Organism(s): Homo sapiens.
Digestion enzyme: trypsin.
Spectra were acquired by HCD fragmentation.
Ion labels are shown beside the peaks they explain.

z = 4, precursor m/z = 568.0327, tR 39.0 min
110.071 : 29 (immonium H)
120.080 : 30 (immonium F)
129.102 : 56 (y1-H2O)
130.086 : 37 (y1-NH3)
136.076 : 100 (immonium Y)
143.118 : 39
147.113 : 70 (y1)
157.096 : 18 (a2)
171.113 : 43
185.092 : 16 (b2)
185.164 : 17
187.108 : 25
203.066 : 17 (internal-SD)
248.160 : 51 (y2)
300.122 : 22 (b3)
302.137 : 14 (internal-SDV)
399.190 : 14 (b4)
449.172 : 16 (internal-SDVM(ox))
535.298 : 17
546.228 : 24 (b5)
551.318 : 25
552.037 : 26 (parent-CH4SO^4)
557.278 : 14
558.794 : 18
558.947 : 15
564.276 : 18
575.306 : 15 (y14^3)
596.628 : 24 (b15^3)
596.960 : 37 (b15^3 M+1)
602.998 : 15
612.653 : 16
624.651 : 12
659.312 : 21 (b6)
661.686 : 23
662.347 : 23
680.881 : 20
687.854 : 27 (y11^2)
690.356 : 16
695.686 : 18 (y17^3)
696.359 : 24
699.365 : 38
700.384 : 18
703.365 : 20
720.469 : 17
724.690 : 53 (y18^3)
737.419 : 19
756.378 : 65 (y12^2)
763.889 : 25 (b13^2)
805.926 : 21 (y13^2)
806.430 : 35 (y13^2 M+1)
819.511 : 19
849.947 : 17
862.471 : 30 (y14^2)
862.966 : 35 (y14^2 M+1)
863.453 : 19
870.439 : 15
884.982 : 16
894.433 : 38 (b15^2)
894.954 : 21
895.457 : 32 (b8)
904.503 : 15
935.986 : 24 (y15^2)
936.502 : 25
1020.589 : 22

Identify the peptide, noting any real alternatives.
PSDVM(ox)LVHFRNVDFNYATK (99%)

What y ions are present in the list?
y1, y2, y11, y12, y13, y14, y15, y17 and y18.

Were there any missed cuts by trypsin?
The chain stayed uncut after R10, which makes 1.